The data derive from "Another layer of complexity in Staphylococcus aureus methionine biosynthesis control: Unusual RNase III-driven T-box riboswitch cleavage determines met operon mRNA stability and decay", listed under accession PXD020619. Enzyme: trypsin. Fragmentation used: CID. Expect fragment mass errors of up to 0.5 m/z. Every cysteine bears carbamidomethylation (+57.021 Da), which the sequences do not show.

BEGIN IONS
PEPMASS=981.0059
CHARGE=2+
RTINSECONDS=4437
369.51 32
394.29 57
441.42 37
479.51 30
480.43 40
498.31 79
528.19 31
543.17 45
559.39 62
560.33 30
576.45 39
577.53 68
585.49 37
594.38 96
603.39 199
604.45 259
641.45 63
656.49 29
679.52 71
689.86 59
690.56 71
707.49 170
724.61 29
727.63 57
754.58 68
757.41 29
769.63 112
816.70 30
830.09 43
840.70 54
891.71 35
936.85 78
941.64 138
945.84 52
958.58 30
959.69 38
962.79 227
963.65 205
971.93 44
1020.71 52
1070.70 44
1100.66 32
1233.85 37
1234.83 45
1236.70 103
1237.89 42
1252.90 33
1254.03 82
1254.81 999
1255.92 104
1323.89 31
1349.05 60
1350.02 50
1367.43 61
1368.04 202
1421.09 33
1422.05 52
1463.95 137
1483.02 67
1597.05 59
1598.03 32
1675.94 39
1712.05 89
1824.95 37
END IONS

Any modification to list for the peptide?
Yes, modified as follows: a heavy SILAC label on K1 and a heavy SILAC label on K17.

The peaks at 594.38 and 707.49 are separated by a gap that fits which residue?
For a gap of 113.11, the match is leucine or isoleucine (L/I), with residue mass 113.08.

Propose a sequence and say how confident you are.
K[+8.0142]IDNDLPSETLNDETIK[+8.0142], probability 99%

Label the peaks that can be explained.
* 369.51 = y3
* 479.51 = b4
* 480.43 = y4-H2O
* 498.31 = y4
* 576.45 = b5-H2O
* 577.53 = b5-NH3
* 594.38 = b5
* 679.52 = a6
* 690.56 = b6-NH3
* 707.49 = b6
* 727.63 = y6
* 840.70 = y7
* 891.71 = b8
* 941.64 = y8
* 1020.71 = b9
* 1070.70 = y9
* 1234.83 = b11
* 1236.70 = y11-H2O
* 1254.81 = y11
* 1255.92 = y11 M+1
* 1368.04 = y12
* 1463.95 = b13
* 1483.02 = y13
* 1597.05 = y14
* 1598.03 = y14 M+1
* 1675.94 = b15-H2O
* 1712.05 = y15
* 1824.95 = y16

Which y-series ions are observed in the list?
y3, y4, y6, y7, y8, y9, y11, y12, y13, y14, y15 and y16.

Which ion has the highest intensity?
m/z 1254.81 is labelled y11, which refers to the last 11 residues (PSETLNDETIK), charge 1+.

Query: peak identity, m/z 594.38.
The ion b5 gives the peak at m/z 594.38; it corresponds to the first 5 residues (KIDND), charge 1+.

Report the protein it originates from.
Putative acetyltransferase SAV2555 (SAV2555, Q7A2K9), residues 183 to 199.